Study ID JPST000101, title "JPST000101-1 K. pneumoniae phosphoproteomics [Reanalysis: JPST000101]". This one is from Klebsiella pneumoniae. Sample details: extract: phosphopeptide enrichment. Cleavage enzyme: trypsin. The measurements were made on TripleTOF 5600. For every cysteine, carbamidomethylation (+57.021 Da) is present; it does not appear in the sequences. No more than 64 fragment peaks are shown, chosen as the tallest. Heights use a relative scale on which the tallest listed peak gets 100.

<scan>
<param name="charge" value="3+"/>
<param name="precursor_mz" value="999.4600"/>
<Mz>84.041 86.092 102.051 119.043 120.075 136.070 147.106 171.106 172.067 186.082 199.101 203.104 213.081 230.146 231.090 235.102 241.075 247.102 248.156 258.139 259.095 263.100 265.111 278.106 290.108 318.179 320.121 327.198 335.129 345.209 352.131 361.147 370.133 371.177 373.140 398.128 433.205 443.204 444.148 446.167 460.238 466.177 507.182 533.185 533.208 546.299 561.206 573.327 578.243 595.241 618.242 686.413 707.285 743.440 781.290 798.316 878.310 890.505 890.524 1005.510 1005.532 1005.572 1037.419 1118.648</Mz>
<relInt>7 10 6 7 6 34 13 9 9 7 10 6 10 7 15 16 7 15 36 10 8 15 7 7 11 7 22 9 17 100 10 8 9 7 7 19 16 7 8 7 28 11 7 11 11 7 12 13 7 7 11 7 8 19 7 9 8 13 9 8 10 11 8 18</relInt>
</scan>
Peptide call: AGDGNYGYNAATEEYGNMIDFGILDPTK
P(correct): 0.90
Lower-ranked matches: none
Modified residues: none
Matched intensity: 38%
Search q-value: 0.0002
Observed mass: 2995.358 Da
Annotated peaks:
230.146: y2-H2O
248.156: y2
327.198: y3-H2O
345.209: y3
398.128: b5-NH3
460.238: y4
466.177: int YGNM
561.206: b6-NH3
573.327: y5
686.413: y6
743.440: y7
781.290: b8-NH3
798.316: b8
890.505: y8
1005.532: y9
1037.419: b11-NH3